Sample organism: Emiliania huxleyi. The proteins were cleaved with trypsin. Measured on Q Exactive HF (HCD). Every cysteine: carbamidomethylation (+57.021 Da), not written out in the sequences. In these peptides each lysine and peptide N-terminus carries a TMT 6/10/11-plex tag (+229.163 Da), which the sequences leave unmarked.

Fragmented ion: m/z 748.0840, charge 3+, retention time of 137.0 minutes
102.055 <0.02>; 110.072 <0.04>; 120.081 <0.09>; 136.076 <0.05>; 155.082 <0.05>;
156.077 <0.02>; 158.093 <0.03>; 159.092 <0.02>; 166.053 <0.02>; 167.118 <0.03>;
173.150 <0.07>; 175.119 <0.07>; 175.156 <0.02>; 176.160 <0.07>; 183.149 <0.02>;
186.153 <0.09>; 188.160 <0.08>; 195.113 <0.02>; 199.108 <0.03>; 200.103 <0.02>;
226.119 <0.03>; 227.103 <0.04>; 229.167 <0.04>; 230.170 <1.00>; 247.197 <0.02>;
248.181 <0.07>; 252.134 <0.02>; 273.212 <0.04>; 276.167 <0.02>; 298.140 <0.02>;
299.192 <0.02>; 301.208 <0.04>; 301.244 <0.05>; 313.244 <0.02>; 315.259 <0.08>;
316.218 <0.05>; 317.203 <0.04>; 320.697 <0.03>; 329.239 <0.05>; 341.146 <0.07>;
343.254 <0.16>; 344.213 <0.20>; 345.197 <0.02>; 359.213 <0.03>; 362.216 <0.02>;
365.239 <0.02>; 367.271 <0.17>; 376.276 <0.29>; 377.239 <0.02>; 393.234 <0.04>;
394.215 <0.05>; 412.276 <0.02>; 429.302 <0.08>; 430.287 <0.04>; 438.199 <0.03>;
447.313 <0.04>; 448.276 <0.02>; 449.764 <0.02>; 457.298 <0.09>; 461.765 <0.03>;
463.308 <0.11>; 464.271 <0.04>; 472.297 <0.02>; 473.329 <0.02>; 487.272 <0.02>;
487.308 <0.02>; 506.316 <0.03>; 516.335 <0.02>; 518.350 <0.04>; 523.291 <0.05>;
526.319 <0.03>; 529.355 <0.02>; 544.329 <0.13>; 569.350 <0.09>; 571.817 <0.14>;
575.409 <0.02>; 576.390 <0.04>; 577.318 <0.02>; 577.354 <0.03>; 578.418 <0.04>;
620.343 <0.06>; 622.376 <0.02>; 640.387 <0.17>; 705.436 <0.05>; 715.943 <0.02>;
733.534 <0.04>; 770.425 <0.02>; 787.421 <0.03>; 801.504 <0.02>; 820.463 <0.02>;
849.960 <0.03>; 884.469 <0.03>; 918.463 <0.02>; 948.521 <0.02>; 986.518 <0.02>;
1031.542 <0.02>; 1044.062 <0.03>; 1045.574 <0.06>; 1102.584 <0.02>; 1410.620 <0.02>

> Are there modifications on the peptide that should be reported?
Nope.

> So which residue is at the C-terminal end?
K = lysine.

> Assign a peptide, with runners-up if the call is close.
1. NLSPENFAEYDKK (confidence 0.99)

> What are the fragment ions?
y1 (376.276); y2 (733.534); y2²⁺ (367.271); y4²⁺ (506.316); y10²⁺ (849.960); b1 (344.213); b2 (457.298); b3 (544.329); b5 (770.425); b6 (884.469); b7 (1031.542); b3-H2O (526.319); a1 (316.218); a2 (429.302); a3 (516.335); internal-PEN (341.146); Imm-E (102.055); Imm-F (120.081); Imm-Y (136.076); cleaved tag (230.170)

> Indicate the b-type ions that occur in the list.
b1, b2, b3, b5, b6 and b7.

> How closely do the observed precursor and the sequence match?
The m/z should be 748.0823 in theory, so the error is +2.3 ppm.